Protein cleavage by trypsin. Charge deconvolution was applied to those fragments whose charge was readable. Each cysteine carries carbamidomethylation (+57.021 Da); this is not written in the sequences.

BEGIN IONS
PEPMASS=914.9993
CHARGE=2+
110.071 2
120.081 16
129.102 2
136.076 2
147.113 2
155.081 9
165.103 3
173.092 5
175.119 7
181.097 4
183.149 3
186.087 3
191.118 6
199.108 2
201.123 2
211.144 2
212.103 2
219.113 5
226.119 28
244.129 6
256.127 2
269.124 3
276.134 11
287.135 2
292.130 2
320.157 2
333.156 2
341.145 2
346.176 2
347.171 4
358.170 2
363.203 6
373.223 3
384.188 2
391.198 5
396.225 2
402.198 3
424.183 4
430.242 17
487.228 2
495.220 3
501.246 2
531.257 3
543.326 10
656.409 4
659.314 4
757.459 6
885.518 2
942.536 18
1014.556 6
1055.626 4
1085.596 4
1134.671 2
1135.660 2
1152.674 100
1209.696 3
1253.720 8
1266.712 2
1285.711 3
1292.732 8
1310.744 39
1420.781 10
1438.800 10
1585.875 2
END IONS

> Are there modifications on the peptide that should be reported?
No, nothing to report.

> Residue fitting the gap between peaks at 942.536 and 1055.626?
The match is leucine or isoleucine (L/I): gap 113.090, residue mass 113.084.

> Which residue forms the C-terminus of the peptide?
Residue: arginine (R).

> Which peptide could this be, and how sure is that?
ATAFQGTPLGQTILGPTR
Probability: 0.99

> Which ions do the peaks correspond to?
1152.674 = y11 | 1310.744 = y13 | 226.119 = b3-18 | 942.536 = y9 | 430.242 = y4 | 120.081 = imm(F) | 276.134 = int(FQ) | 1438.800 = y14 | 543.326 = y5 | 1420.781 = y14-18 | 155.081 = b2-18 | 1292.732 = y13-18 | 1253.720 = y12 | 175.119 = y1 | 363.203 = a4 | 757.459 = y7 | 244.129 = b3 | 191.118 = int(AF-28) | 219.113 = int(AF) | 391.198 = b4 | 173.092 = b2 | 1055.626 = y10 | 656.409 = y6 | 181.097 = int(TP-18) | 659.314 = b7-18 | 347.171 = int(AFQ) | 186.087 = int(QG) | 373.223 = y3 | 183.149 = int(PL-28) | 269.124 = int(QGT-18) | 287.135 = int(QGT) | 885.518 = y8 | 396.225 = int(PLGQ) | 384.188 = int(QGTP) | 211.144 = int(PL) | 501.246 = b5-18 | 333.156 = int(FQG) | 1134.671 = y11-18 | 1585.875 = y15 | 199.108 = int(TP)

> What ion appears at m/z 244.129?
The peak at m/z 244.129 is b3: the first 3 residues (ATA), charge 1+.

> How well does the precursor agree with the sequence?
The calculated m/z comes out at 914.9994, for an error of -0.1 ppm.

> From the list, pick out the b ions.
b2, b3 and b4.